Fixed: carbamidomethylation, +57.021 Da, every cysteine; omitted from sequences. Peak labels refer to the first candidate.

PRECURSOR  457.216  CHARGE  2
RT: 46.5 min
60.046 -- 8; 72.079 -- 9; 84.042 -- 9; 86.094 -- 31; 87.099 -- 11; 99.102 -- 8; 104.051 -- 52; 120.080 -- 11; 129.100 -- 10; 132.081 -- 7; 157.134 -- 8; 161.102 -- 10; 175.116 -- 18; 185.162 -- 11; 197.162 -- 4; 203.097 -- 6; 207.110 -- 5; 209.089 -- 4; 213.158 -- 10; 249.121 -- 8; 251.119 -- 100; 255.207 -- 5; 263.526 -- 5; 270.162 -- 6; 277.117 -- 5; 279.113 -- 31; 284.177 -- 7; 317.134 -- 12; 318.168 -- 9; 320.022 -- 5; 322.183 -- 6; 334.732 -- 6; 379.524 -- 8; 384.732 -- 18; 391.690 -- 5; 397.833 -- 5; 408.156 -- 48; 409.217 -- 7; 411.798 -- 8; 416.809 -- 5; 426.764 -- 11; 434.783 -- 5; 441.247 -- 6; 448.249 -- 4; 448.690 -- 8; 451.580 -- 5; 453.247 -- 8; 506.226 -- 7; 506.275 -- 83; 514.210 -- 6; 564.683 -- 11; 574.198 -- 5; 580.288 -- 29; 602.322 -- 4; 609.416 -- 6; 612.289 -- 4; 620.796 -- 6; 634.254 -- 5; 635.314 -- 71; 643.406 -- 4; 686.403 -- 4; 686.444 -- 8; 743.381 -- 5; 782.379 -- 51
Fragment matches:
175.12: y1+
322.18: y2+
409.22: y3+
506.28: y4+
635.31: y5+
782.38: y6+
391.69: y6++
279.11: b2+
408.16: b3+
251.12: a2+
249.12: internal-FE-CO
277.12: internal-FE
104.05: imm M
120.08: imm F
Suggested sequence: MFEPSFR [confident, 99%]
Modified residues: none
Theoretical neutral mass: 912.4164 Da
Explained intensity: 55%
Cleavages seen: 6 of 6
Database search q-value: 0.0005
Source protein: 31 kDa ribonucleoprotein (L484_018949, W9RV57)
Residues: 230-236
Neutral mass: 912.417 Da
Order not fixed by the main ion series: none

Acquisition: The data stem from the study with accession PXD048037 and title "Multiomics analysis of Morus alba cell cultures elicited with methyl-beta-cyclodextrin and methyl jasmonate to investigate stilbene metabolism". The origin of the sample is Morus alba. Sample conditions: material: suspension culture cells; extract: total protein, phenol extraction, tryptic digest; treatment: control (unelicited); time: 24 h. Proteins were digested with trypsin. Instrument: 6550 iFunnel Q-TOF LC/MS; fragmentation: CID.